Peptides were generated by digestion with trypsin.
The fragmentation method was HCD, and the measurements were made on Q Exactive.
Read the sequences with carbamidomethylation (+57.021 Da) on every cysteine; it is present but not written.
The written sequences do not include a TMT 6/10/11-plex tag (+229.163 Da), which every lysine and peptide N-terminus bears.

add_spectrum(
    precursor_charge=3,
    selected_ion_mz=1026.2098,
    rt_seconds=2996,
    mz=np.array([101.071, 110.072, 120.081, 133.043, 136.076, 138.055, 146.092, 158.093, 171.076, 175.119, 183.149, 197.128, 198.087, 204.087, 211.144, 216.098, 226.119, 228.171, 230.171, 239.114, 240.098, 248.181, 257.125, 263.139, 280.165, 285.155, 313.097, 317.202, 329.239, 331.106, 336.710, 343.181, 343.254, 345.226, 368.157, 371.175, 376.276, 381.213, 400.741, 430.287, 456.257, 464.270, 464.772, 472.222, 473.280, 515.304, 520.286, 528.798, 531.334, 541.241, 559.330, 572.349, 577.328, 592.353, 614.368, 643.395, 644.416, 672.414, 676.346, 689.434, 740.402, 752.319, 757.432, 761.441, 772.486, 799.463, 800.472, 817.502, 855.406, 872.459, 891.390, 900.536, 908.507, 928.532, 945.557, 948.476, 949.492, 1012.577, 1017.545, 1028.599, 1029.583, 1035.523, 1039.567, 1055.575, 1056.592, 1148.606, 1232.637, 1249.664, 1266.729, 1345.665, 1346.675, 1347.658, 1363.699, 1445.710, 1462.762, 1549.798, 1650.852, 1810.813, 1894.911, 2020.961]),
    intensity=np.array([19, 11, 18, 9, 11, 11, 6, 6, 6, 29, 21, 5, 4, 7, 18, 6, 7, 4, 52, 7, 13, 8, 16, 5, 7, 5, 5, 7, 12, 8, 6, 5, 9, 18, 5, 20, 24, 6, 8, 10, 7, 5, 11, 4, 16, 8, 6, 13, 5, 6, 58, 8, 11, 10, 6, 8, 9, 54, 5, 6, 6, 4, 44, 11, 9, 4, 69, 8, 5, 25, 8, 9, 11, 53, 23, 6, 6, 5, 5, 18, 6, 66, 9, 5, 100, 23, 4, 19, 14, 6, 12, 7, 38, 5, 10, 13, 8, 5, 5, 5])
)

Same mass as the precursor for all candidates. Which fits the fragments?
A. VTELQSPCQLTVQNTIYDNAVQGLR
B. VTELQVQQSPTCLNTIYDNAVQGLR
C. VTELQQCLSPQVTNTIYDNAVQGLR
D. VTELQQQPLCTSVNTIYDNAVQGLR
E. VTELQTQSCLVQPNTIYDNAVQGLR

D, which is VTELQQQPLCTSVNTIYDNAVQGLR. For the b and y ions, the match counts are 16 for A, 16 for B, 17 for C, 22 for D and 17 for E.

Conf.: 0.90
Matched peaks:
m/z 101.071: imm Q
m/z 133.043: imm C(cam)
m/z 136.076: imm Y
m/z 158.093: y1-NH3
m/z 175.119: y1
m/z 183.149: internal PL-CO
m/z 198.087: internal NT-H2O
m/z 211.144: internal PL
m/z 216.098: internal NT
m/z 226.119: internal QP
m/z 230.171: intact tag
m/z 257.125: internal QQ
m/z 285.155: internal NAV
m/z 329.239: b1
m/z 345.226: y3
m/z 371.175: internal PLC
m/z 430.287: b2
m/z 456.257: y4-NH3
m/z 472.222: internal PLCT
m/z 473.280: y4
m/z 531.334: a3
m/z 559.330: b3
m/z 572.349: y5
m/z 643.395: y6
m/z 644.416: a4
m/z 672.414: b4
m/z 740.402: y7-NH3
m/z 757.432: y7
m/z 800.472: b5
m/z 872.459: y8
m/z 900.536: a6
m/z 928.532: b6
m/z 1028.599: a7
m/z 1035.523: y9
m/z 1039.567: b7-NH3
m/z 1056.592: b7
m/z 1148.606: y10
m/z 1232.637: y11-NH3
m/z 1249.664: y11
m/z 1266.729: b9
m/z 1346.675: y12-NH3
m/z 1363.699: y12
m/z 1462.762: y13
m/z 1549.798: y14
m/z 1650.852: y15